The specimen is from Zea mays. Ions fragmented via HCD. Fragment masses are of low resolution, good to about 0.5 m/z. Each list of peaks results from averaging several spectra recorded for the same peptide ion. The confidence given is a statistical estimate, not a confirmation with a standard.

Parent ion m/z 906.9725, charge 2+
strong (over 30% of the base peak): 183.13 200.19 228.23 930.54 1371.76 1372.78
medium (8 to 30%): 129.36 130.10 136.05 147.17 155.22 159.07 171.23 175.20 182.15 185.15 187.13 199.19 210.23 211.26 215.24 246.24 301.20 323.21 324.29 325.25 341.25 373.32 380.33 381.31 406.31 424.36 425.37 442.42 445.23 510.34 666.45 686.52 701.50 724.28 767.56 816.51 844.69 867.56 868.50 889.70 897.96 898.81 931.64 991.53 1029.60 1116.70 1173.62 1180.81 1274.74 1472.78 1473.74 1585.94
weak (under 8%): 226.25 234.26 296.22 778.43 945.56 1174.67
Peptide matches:
- QVITPTGSVYTGVEFSK (99%)
Elemental formula: C82H129N19O27
Calculated mass: 1811.9305 Da
Explained intensity: 62%
Backbone bonds with an ion: 14 of 16
Fragment annotation:
147.17,y1
234.26,y2
381.31,y3
510.34,y4
666.45,y6
767.56,y7
930.54,y8
1029.60,y9
1116.70,y10
1173.62,y11
1274.74,y12
1371.76,y13
686.52,y13++
1472.78,y14
1585.94,y15
228.23,b2
341.25,b3
442.42,b4
130.10,y1-NH3
210.23,b2-H2O
323.21,b3-H2O
324.29,b3-NH3
424.36,b4-H2O
425.37,b4-NH3
200.19,a2
897.96,precursor-H2O++
136.05,imm. Y
931.64,y8 iso1
1174.67,y11 iso1
1372.78,y13 iso1
1473.74,y14 iso1